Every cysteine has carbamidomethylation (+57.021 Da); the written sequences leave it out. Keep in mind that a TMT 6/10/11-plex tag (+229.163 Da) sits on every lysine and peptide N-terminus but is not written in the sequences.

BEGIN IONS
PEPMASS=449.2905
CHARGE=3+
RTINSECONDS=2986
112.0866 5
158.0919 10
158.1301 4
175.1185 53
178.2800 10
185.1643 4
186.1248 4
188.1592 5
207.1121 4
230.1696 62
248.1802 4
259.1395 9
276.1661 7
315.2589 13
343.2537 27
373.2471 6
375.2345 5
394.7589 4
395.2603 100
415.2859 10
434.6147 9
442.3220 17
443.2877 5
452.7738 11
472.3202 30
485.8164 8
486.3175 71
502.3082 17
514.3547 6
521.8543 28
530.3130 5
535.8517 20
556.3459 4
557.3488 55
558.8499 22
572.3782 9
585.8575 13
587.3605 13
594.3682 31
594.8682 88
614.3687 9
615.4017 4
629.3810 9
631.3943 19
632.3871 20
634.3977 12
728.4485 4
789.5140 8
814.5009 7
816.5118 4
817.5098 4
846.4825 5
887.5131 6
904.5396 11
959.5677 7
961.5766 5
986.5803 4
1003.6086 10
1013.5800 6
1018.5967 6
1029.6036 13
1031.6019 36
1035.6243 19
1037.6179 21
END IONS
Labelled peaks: 112.0866 (immonium R-NH3); 158.0919 (y1-NH3); 175.1185 (y1); 230.1696 (whole tag); 259.1395 (y2-NH3); 276.1661 (y2); 315.2589 (a1); 343.2537 (b1); 375.2345 (y3); 395.2603 (y5 2+); 415.2859 (internal-GK); 442.3220 (b2); 443.2877 (prec-H2O 3+); 452.7738 (y6 2+); 486.3175 (b5 2+); 502.3082 (y7 2+); 514.3547 (internal-GKV); 530.3130 (internal-N(+0.98)GK); 535.8517 (b6 2+); 557.3488 (b3); 614.3687 (b4); 615.4017 (internal-GKVT); 629.3810 (internal-VN(+0.98)GK); 789.5140 (y5); 887.5131 (y6-NH3); 904.5396 (y6); 986.5803 (y7-NH3); 1003.6086 (y7)
Rank 1: LVN(+0.98)GKVTR
Assignment confidence: 99%
PTMs: deamidation on N3; Chemical formula: C54[13C]8H110N14[15N]2O16; Calculated monoisotopic mass: 1344.8495 Da; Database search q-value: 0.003; Precursor neutral mass: 1344.850 Da; Order taken from the database: none

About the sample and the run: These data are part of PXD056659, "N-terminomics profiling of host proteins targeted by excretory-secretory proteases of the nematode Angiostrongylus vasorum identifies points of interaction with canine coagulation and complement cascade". Species listed for the study: Canis lupus familiaris and Angiostrongylus vasorum. The sample: material: serum; health: healthy; tmt channels: Angiostrongylus vasorum ESP-treated and PBS control, 5 dogs each; extract: post-polymer N-terminal peptides (TAILS). Proteolytic enzyme: trypsin. Fragmentation by HCD; spectra measured on Orbitrap Fusion Lumos.